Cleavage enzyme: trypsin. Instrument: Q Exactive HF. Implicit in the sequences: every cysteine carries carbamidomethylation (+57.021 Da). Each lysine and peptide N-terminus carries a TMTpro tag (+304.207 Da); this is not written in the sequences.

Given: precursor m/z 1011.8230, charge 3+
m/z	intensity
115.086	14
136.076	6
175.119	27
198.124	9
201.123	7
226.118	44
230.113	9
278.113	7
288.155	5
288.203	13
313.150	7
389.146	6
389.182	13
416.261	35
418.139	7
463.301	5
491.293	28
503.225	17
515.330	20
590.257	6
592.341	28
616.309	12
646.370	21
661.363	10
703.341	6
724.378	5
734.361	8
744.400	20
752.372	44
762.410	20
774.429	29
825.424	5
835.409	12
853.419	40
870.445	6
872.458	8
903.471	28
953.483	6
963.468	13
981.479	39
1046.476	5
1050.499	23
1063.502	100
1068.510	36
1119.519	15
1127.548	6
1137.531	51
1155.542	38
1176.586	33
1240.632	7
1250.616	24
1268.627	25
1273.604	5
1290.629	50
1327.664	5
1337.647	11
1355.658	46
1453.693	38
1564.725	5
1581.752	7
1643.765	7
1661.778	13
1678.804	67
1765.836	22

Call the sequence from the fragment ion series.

The neutral mass calculated from the precursor m/z 1011.8230 and charge 3+ is 3032.447 Da.

y series | from C-terminus | start H2O + H+ (19.018):
y1 175.119: +156.101 = R
y2 288.203: +113.084 = L/I
y3 416.261: +128.058 = Q
y4 515.330: +99.069 = V
y5 646.370: +131.040 = M
y6 774.429: +128.059 = Q
y7 903.471: +129.042 = E
y8 1063.502: +160.031 = C(+57.02)
y9 1176.586: +113.084 = L/I
y10 1290.629: +114.043 = N
y11 1453.693: +163.064 = Y
y12 1581.752: +128.059 = Q
y13 1678.804: +97.052 = P
y14 1765.836: +87.032 = S
Difference between MH+ and the last y ion: 1267.62 = an unread stretch

b series read N-terminus first; origin at a proton (1.007):
b1 491.293: +490.286 = W with the terminal +304.21
b2 592.341: +101.048 = T
b3 752.372: +160.031 = C(+57.02)
b4 853.419: +101.047 = T
b5 981.479: +128.060 = Q
b6 1068.510: +87.031 = S
b7 1155.542: +87.032 = S
b8 1268.627: +113.085 = L/I
b9 1355.658: +87.031 = S

Result: WTCTQSSISPQYNICEQMVQIR, 3032.448 Da (calculated). The mass differences alone cannot distinguish L from I.

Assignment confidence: near certain, 99%
Fragment matches: 136.076 Y immonium | 175.119 y1 | 198.124 int(PQ-CO) | 201.123 int(SI) | 226.118 int(PQ) | 230.113 int(TQ) | 278.113 int(YN) | 288.155 int(SSI) | 288.203 y2 | 313.150 int(SPQ) | 389.182 int(PQY) | 416.261 y3 | 418.139 int(CEQ) | 463.301 a1 | 491.293 b1 | 503.225 int(PQYN) | 515.330 y4 | 592.341 b2 | 616.309 int(PQYNI) | 646.370 y5 | 724.378 a3 | 734.361 b3-H2O | 752.372 b3 | 774.429 y6 | 825.424 a4 | 835.409 b4-H2O | 853.419 b4 | 903.471 y7 | 953.483 a5 | 963.468 b5-H2O | 981.479 b5 | 1046.476 y8-NH3 | 1050.499 b6-H2O | 1063.502 y8 | 1068.510 b6 | 1127.548 a7 | 1137.531 b7-H2O | 1155.542 b7 | 1176.586 y9 | 1240.632 a8 | 1250.616 b8-H2O | 1268.627 b8 | 1273.604 y10-NH3 | 1290.629 y10 | 1327.664 a9 | 1337.647 b9-H2O | 1355.658 b9 | 1453.693 y11 | 1564.725 y12-NH3 | 1581.752 y12 | 1661.778 y13-NH3 | 1678.804 y13 | 1765.836 y14